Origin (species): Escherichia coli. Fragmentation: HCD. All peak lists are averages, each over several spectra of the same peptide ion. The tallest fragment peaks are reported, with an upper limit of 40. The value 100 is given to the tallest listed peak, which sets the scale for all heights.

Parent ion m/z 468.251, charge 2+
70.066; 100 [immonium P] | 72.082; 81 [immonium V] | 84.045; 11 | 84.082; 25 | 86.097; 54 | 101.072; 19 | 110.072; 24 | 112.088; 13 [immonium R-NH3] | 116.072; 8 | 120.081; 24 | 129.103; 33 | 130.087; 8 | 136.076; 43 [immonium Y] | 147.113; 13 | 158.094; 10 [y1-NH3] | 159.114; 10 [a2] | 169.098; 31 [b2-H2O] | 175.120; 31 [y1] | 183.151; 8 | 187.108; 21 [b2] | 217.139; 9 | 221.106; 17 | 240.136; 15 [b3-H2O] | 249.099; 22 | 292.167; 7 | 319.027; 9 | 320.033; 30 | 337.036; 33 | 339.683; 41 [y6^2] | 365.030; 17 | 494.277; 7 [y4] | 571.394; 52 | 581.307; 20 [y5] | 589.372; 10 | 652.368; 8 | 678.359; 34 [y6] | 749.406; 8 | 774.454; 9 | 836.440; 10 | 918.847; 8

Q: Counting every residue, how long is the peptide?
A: It contains 9 residues.

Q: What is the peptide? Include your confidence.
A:
1) VSAPSGYVR, secure

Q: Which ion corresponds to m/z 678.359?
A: The annotation at m/z 678.359 is y6, which stands for the last 6 residues (PSGYVR), charge 1+.

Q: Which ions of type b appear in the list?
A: b2.

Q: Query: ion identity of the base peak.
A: The m/z 70.066 peak is immonium P, meaning the immonium ion of proline.

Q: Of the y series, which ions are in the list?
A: y1, y4, y5 and y6.